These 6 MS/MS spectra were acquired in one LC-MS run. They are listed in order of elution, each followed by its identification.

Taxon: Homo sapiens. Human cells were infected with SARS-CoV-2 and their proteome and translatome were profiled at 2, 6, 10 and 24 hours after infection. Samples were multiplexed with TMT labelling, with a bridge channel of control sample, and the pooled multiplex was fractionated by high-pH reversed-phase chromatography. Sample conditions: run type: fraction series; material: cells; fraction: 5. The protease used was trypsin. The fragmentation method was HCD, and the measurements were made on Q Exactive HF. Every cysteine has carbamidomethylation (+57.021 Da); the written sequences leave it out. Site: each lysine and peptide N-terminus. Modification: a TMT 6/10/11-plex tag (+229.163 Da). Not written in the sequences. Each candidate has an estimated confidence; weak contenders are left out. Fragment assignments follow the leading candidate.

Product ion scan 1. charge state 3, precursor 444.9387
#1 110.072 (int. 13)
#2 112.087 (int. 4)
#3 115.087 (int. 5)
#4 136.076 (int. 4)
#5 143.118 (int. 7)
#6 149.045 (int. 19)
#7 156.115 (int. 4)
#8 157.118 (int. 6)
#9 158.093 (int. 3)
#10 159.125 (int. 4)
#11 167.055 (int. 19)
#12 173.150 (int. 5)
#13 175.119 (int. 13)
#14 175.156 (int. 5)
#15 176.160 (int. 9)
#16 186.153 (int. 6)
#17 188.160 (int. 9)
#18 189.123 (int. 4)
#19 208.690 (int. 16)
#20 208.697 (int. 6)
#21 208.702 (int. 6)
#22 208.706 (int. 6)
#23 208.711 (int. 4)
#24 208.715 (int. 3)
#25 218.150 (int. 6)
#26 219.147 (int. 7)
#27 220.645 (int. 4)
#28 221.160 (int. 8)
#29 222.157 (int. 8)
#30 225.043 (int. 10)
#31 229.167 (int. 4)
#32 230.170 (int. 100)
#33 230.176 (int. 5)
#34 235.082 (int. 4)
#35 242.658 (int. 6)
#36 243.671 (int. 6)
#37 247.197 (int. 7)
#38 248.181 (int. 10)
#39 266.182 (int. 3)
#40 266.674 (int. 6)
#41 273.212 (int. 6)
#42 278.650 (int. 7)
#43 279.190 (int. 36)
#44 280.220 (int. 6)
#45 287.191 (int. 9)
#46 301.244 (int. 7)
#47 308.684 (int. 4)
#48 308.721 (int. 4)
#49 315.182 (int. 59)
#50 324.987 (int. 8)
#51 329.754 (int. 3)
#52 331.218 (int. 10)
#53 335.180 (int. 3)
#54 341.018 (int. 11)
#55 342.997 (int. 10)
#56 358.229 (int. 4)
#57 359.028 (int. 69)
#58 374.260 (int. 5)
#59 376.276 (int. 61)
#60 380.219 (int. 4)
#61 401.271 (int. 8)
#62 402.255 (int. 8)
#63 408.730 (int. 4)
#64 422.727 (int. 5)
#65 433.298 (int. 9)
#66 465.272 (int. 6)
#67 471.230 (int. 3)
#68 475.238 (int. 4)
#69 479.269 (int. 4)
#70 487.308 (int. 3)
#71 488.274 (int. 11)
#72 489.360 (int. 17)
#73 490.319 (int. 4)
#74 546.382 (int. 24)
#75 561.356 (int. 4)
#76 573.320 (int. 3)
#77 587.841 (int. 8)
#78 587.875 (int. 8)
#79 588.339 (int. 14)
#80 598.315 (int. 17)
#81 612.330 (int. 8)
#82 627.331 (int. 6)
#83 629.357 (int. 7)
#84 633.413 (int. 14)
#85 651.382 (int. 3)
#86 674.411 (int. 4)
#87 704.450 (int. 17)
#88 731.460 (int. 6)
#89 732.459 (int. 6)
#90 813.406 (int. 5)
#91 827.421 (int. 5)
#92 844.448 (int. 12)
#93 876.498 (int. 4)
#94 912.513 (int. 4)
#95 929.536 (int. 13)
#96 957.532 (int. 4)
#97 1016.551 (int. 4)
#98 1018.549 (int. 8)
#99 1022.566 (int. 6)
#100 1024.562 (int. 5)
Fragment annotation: 376.276: y1 +K, 489.360: y2 +L, 546.382: y3 +G, 633.413: y4 +S, 704.450: y5 +A, 876.498: y7 +GD, 287.191: b1 +G, 629.357: b4 +R[Methyl]GD, 315.182: b4²⁺, 844.448: b7 +ASG, 422.727: b7²⁺, 957.532: b8 +L, 479.269: b8²⁺, 220.645: b2-NH3²⁺, 612.330: b4-NH3, 827.421: b7-NH3, 929.536: a8, 230.170: tag ion
Suggested sequence: GR[Methyl]GDASGLK
Posterior probability: 0.85
Bonds covered: 7 of 8
Organism: Homo sapiens

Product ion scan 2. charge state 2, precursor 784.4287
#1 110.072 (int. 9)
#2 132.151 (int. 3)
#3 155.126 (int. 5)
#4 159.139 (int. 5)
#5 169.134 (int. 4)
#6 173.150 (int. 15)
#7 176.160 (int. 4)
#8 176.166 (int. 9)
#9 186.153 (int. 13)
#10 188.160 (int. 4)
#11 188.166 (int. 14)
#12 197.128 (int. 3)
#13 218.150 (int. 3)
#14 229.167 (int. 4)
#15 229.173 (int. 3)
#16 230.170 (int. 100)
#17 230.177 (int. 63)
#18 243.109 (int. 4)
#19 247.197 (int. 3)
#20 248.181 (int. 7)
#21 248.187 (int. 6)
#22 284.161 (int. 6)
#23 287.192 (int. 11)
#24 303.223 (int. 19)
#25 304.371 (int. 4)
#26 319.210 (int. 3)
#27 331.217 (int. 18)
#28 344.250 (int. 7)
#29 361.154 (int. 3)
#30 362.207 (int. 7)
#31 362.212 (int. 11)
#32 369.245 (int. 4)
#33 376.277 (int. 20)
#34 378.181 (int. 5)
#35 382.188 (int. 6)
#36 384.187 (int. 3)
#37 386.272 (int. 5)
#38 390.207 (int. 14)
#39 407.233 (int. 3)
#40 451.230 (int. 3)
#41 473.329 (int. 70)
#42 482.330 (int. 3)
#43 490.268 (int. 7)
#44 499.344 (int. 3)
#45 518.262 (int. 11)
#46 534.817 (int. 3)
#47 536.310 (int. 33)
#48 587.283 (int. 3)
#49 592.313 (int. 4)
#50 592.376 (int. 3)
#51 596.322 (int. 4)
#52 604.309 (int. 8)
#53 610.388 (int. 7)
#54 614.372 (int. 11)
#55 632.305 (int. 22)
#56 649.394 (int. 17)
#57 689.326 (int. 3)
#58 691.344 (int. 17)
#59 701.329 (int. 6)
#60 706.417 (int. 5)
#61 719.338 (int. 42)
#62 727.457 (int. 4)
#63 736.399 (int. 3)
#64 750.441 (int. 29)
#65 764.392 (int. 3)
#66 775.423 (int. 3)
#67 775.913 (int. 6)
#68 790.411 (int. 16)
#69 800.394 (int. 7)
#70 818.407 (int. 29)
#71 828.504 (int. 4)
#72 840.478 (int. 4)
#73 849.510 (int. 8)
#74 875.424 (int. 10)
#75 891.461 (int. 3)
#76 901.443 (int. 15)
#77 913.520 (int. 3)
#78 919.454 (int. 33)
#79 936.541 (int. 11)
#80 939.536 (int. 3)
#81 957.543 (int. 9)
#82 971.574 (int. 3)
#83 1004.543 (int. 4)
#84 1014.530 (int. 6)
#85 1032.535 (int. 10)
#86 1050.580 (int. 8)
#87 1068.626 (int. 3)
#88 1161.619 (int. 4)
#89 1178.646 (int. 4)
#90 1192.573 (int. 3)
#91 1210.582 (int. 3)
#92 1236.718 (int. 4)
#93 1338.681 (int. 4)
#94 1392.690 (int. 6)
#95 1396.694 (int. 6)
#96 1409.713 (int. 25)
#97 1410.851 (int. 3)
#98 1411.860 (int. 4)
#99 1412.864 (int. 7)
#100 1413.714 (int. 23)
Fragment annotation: 376.277: y1 +K, 536.310: y2 +C, 649.394: y3 +I, 750.441: y4 +T, 849.510: y5 +V, 936.541: y6 +S, 1050.580: y7 +N, 1178.646: y8 +Q, 390.207: b1 +C, 518.262: b2 +Q, 632.305: b3 +N, 719.338: b4 +S, 818.407: b5 +V, 919.454: b6 +T, 1032.535: b7 +I, 1192.573: b8 +C, 1161.619: y8-NH3, 701.329: b4-H2O, 800.394: b5-H2O, 901.443: b6-H2O, 1014.530: b7-H2O, 362.207: a1, 490.268: a2, 604.309: a3, 691.344: a4, 790.411: a5, 891.461: a6, 1004.543: a7, 775.423: p-H2O²⁺, 775.913: p-NH3²⁺, 230.170: tag ion
Suggested sequence: CQNSVTICK
Posterior probability: 0.90
Bonds covered: 8 of 8
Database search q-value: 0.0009
Organism: Homo sapiens
Specificity: one end was not made by the enzyme

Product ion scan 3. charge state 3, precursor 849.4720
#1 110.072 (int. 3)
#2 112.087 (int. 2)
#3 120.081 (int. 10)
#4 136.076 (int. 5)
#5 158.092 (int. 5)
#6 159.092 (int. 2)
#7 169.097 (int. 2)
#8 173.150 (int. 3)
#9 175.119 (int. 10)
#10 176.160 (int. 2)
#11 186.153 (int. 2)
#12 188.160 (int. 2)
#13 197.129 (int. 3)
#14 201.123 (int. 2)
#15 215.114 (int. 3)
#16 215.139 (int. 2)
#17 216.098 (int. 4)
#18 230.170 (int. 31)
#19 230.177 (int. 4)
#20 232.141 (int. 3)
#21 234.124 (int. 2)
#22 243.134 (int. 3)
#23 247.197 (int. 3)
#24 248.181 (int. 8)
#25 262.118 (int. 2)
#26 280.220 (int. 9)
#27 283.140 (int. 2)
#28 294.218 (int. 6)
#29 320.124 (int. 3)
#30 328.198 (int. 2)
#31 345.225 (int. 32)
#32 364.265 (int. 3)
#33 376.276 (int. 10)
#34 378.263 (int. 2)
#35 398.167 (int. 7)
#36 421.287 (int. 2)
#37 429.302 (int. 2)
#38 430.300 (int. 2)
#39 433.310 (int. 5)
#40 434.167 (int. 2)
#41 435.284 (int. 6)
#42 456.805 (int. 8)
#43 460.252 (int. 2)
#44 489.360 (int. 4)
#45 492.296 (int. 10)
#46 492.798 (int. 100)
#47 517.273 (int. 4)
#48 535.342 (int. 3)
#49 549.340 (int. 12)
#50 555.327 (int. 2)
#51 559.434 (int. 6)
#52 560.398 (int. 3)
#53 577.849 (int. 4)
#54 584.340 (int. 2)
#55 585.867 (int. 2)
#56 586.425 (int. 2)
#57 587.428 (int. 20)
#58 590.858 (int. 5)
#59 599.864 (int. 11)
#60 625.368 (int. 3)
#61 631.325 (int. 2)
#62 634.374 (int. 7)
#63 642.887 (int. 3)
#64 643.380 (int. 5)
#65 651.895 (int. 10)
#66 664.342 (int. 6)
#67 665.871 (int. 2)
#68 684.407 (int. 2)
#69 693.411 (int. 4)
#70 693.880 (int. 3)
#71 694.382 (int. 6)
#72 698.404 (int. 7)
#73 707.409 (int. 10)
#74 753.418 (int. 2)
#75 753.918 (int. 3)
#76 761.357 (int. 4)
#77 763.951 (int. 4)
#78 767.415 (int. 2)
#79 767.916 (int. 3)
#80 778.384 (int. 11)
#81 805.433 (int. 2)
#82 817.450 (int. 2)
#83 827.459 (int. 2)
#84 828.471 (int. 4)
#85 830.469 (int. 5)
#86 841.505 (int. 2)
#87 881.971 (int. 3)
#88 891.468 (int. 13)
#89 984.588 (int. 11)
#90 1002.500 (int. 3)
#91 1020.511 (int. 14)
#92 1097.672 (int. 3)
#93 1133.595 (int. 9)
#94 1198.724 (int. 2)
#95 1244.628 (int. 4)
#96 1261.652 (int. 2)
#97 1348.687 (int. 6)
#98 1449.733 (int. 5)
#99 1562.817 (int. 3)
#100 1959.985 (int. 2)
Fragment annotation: 175.119: y1 +R, 232.141: y2 +G, 345.225: y3 +L, 460.252: y4 +D, 517.273: y5 +G, 664.342: y6 +F, 778.384: y7 +N, 891.468: y8 +I, 1020.511: y9 +E, 1133.595: y10 +L, 1261.652: y11 +Q, 631.325: y11²⁺, 1348.687: y12 +S, 1449.733: y13 +T, 1562.817: y14 +I, 1959.985: y18, 587.428: b1 +K, 294.218: b1²⁺, 378.263: b3²⁺ +PA, 435.284: b4²⁺ +N, 984.588: b5 +D, 492.798: b5²⁺, 1097.672: b6 +I, 549.340: b6²⁺, 1198.724: b7 +T, 599.864: b7²⁺, 643.380: b8²⁺ +S, 707.409: b9²⁺ +Q, 763.951: b10²⁺ +L, 828.471: b11²⁺ +E, 158.092: y1-NH3, 215.114: y2-NH3, 328.198: y3-NH3, 761.357: y7-NH3, 1002.500: y9-H2O, 1244.628: y11-NH3, 590.858: b7-H2O²⁺, 634.374: b8-H2O²⁺, 698.404: b9-H2O²⁺, 559.434: a1, 169.097: int. PA, 197.129: int. IT-H2O, 215.139: int. IT, 216.098: int. SQ, 234.124: int. NF-CO, 243.134: int. LE, 262.118: int. NF, 283.140: int. PAN, 320.124: int. FGD, 398.167: int. PAND, 434.167: int. NFGD, 112.087: R-NH3 immonium, 120.081: F immonium, 230.170: tag ion
Suggested sequence: KPANDITSQLEINFGDLGR
Posterior probability: 0.99
Bonds covered: 17 of 18
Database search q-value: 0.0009
Organism: Homo sapiens

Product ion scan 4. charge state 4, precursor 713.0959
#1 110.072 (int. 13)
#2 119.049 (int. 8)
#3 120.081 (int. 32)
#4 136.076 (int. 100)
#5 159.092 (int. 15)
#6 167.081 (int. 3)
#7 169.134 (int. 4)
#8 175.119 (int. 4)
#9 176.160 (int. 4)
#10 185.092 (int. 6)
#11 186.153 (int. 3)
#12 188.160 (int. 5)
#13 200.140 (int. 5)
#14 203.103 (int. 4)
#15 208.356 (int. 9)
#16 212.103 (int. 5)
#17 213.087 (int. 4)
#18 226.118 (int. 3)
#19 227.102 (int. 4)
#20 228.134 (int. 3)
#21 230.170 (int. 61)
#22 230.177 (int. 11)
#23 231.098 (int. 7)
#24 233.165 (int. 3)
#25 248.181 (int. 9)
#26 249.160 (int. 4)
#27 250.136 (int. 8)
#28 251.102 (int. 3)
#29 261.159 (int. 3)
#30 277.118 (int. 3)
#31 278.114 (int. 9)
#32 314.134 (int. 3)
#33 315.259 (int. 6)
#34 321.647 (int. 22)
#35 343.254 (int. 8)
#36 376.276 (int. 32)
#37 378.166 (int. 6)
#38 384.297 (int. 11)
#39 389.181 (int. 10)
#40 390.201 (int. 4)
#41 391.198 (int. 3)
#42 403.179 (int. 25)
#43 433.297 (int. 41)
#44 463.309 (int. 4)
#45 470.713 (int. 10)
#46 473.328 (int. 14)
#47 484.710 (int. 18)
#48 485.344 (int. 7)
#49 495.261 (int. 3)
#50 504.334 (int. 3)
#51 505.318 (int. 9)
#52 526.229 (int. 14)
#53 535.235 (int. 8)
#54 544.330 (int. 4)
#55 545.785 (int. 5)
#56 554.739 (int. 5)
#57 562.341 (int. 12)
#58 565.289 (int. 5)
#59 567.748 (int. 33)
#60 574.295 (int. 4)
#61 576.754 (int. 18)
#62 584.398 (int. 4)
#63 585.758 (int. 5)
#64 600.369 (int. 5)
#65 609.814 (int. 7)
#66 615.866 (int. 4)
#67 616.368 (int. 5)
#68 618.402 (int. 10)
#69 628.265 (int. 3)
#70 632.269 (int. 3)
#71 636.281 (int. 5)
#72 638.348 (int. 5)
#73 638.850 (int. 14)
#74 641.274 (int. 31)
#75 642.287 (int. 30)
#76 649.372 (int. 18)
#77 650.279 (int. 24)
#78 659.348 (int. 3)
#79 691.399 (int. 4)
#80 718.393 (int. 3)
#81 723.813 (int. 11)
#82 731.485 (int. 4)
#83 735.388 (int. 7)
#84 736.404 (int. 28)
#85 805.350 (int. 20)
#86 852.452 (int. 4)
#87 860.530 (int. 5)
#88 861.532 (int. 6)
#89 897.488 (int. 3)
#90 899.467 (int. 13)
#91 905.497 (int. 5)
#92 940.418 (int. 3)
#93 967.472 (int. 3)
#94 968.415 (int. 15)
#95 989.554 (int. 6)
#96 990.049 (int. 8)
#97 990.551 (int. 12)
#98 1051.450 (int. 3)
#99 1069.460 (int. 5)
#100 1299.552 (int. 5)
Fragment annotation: 376.276: y1 +K, 433.297: y2 +G, 562.341: y3 +E, 649.372: y4 +S, 736.404: y5 +S, 899.467: y6 +Y, 390.201: b1 +C, 642.287: b3 +HD, 321.647: b3²⁺, 805.350: b4 +Y, 403.179: b4²⁺, 968.415: b5 +Y, 484.710: b5²⁺, 1069.460: b6 +T, 535.235: b6²⁺, 585.758: b7²⁺ +T, 1299.552: b8 +E, 650.279: b8²⁺, 723.813: b9²⁺ +F, 544.330: y3-H2O, 718.393: y5-H2O, 1051.450: b6-H2O, 526.229: b6-H2O²⁺, 576.754: b7-H2O²⁺, 641.274: b8-H2O²⁺, 940.418: a5, 185.092: int. TT-H2O, 200.140: int. NL-CO, 203.103: int. TT, 213.087: int. TE-H2O, 228.134: int. NL, 231.098: int. TE, 233.165: int. FL-CO, 251.102: int. YS, 261.159: int. FL, 277.118: int. EF, 278.114: int. YN, 378.166: int. TEF, 391.198: int. LYN, 110.072: H immonium, 120.081: F immonium, 136.076: Y immonium, 230.170: tag ion
Suggested sequence: CHDYYTTEFLYNLYSSEGK via the M+1 peak
Posterior probability: 0.99
Bonds covered: 14 of 18
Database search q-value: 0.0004
Organism: Homo sapiens

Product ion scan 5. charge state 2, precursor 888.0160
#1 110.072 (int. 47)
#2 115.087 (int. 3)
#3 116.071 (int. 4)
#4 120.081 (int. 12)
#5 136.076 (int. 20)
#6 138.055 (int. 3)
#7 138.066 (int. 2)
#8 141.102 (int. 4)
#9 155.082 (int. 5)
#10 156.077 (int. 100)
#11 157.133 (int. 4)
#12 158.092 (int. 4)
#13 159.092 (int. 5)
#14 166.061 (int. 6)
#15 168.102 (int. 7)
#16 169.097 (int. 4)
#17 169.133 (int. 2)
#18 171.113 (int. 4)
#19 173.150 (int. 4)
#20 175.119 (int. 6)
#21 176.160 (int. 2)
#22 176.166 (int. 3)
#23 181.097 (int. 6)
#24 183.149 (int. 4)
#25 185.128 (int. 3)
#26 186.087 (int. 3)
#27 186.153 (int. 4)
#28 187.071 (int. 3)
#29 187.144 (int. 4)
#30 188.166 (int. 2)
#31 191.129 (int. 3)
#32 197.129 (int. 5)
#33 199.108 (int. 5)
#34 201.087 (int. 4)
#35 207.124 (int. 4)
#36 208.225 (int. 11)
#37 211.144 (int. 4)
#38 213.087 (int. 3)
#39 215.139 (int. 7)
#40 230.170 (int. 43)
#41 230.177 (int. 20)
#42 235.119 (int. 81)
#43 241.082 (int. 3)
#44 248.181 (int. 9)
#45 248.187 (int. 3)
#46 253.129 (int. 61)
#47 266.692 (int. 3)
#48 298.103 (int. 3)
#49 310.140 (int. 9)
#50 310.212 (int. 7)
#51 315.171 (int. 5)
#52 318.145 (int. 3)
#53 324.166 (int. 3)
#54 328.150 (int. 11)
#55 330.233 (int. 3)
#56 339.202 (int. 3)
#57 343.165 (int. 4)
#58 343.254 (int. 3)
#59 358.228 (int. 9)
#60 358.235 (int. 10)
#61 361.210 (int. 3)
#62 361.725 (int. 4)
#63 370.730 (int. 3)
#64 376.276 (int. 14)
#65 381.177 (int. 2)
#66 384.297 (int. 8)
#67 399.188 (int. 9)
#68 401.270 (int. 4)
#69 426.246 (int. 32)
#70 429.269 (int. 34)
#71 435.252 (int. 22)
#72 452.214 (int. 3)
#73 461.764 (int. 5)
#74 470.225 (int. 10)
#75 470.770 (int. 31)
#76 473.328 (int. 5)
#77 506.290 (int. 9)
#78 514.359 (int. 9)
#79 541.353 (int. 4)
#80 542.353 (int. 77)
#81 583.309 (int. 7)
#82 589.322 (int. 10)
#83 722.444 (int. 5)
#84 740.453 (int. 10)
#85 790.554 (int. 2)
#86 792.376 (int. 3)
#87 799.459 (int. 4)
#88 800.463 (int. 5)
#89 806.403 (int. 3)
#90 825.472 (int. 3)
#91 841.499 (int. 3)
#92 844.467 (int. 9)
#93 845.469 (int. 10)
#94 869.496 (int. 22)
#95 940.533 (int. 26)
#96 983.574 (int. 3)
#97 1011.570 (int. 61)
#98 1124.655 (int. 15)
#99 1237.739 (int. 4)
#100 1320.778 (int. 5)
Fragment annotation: 156.077: y1 +H, 253.129: y2 +P, 324.166: y3 +A, 358.228: b1 +Q, 429.269: b2 +A, 542.353: b3 +L, 740.453: b5 +PT, 869.496: b6 +E, 940.533: b7 +A, 1011.570: b8 +A, 1124.655: b9 +I, 1237.739: b10 +L, 138.066: y1-H2O, 235.119: y2-H2O, 722.444: b5-H2O, 1320.778: b11-H2O, 330.233: a1, 401.270: a2, 514.359: a3, 841.499: a6, 983.574: a8, 141.102: int. AP-CO, 157.133: int. AL-CO, 169.097: int. AP, 171.113: int. PT-CO, 181.097: int. PT-H2O, 183.149: int. LP-CO, 185.128: int. AL, 187.144: int. LT-CO, 197.129: int. LT-H2O, 199.108: int. PT, 201.087: int. EA, 211.144: int. LP, 215.139: int. LT, 310.140: int. PTE-H2O, 328.150: int. PTE, 399.188: int. PTEA, 470.225: int. PTEAA, 583.309: int. PTEAAI, 110.072: H immonium, 230.170: tag ion
Suggested sequence: QALPTEAAILTLAPH
Posterior probability: 0.99
Bonds covered: 12 of 14
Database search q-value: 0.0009
Organism: Homo sapiens
Specificity: one end was not made by the enzyme

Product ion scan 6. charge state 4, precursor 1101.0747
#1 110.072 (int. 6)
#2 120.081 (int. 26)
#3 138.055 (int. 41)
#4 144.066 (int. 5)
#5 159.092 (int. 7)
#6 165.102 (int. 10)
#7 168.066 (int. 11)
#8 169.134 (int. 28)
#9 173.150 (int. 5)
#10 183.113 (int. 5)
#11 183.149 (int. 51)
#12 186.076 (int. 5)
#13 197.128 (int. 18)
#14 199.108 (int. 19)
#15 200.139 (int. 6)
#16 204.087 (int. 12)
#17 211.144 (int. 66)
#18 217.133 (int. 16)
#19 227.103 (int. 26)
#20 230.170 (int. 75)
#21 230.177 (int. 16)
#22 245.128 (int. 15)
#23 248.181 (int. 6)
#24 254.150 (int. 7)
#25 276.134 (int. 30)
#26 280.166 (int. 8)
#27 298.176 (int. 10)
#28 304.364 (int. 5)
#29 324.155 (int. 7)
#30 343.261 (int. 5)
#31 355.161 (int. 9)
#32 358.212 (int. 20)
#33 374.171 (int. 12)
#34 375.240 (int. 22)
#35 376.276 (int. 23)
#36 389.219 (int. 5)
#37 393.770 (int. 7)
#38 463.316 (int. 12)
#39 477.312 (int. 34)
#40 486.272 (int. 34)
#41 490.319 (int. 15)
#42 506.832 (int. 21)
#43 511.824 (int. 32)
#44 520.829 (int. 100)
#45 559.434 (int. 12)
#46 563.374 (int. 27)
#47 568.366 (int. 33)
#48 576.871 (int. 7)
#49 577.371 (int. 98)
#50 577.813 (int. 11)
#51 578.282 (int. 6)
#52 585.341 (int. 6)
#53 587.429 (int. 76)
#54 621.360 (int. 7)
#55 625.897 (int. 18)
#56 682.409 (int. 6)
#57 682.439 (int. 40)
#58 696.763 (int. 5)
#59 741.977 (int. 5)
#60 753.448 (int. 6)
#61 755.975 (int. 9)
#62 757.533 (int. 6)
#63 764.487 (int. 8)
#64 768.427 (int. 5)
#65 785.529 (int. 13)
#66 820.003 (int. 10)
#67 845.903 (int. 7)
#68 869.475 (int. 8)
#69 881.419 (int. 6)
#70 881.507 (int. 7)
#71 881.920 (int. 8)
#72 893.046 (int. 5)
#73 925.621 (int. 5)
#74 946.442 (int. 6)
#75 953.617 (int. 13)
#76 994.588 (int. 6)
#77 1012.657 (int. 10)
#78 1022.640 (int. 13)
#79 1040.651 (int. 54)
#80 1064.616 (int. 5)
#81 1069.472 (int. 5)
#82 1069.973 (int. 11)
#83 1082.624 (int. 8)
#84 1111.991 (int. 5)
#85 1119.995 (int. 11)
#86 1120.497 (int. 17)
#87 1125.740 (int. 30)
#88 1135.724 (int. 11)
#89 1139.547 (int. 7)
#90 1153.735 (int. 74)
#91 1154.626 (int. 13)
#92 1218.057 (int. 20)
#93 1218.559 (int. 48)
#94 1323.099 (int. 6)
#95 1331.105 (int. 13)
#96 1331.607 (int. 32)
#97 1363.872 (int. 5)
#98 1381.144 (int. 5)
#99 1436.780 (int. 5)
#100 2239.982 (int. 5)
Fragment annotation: 376.276: y1 +K, 490.319: y2 +N, 621.360: y3 +M, 768.427: y4 +F, 869.475: y5 +T, 1154.626: y7 +RE, 577.813: y7²⁺, 845.903: y11²⁺, 881.419: y12²⁺ +A, 1069.472: y15²⁺ +SCE, 1119.995: y16²⁺ +T, 1218.057: y18²⁺ +PV, 1331.105: y20²⁺ +PE, 587.429: b1 +K, 785.529: b3 +PT, 953.617: b5 +PA, 477.312: b5²⁺, 1040.651: b6 +S, 520.829: b6²⁺, 1153.735: b7 +I, 577.371: b7²⁺, 625.897: b8²⁺ +P, 1363.872: b9 +L, 682.439: b9²⁺, 755.975: b10²⁺ +F, 820.003: b11²⁺ +Q, 1022.640: b6-H2O, 511.824: b6-H2O²⁺, 1135.724: b7-H2O, 568.366: b7-H2O²⁺, 559.434: a1, 757.533: a3, 925.621: a5, 1012.657: a6, 1125.740: a7, 169.134: int. VP-CO, 183.149: int. IP-CO, 197.128: int. VP, 199.108: int. PT, 211.144: int. IP, 227.103: int. PE, 276.134: int. FQ, 280.166: int. SIP-H2O, 298.176: int. SIP, 324.155: int. PEP, 358.212: int. PLF, 389.219: int. LFQ, 486.272: int. PLFQ, 585.341: int. PLFQV, 120.081: F immonium, 230.170: tag ion, 881.920: y12²⁺ iso1, 1069.973: y15²⁺ iso1, 1120.497: y16²⁺ iso1, 1218.559: y18²⁺ iso1, 1331.607: y20²⁺ iso1
Suggested sequence: KPTPASIPLFQVPEPVTSCEAYEEDRETFMNK via the M+3 peak
Posterior probability: 0.99
Bonds covered: 21 of 31
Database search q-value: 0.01
Organism: Homo sapiens